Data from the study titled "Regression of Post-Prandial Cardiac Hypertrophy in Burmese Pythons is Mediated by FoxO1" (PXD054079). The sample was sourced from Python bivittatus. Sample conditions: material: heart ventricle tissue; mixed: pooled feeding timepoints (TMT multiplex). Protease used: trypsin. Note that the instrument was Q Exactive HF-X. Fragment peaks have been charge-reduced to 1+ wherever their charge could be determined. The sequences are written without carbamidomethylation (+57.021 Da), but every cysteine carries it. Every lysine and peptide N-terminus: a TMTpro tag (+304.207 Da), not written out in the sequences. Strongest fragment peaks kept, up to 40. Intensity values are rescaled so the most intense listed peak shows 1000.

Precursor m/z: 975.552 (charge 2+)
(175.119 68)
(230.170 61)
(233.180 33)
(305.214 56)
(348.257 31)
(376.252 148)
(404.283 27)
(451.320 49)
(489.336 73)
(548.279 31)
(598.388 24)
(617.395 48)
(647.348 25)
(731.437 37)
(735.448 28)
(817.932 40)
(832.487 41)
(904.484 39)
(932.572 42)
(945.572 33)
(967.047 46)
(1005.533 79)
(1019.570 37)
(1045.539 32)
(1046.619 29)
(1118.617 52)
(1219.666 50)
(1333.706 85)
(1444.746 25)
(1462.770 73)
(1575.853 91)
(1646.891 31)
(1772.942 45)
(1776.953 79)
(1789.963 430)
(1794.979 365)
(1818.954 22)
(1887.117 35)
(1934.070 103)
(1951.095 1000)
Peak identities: b(1) = 376.25, y(13) = 1333.71, y(10) = 1005.53, b(2) = 489.34, y(1) = 175.12, tag ion = 305.21, y(11) = 1118.62, y(12) = 1219.67, b(3) = 617.40, prec-NH3++ = 967.05, b(5) = 832.49, y(9) = 904.48, b(4) = 731.44, b(6) = 945.57, a(1) = 348.26, y(5) = 548.28, b(7) = 1046.62, y(6) = 647.35, y(14)-NH3 = 1444.75
Possible identities:
* ALQNTITSGIVSSAQR | secure
Mods: only the fixed ones | Intensity explained: 27% | Bond coverage: 10 of 15 | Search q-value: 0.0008 | Protein: Serine protease HTRA2, mitochondrial (HTRA2, A0A9F2RFU5) | Species: Python bivittatus | Observed mass: 1949.089 Da | Termini: one end was not made by the enzyme | Stretches of unproven order: S8-I10, S12-Q15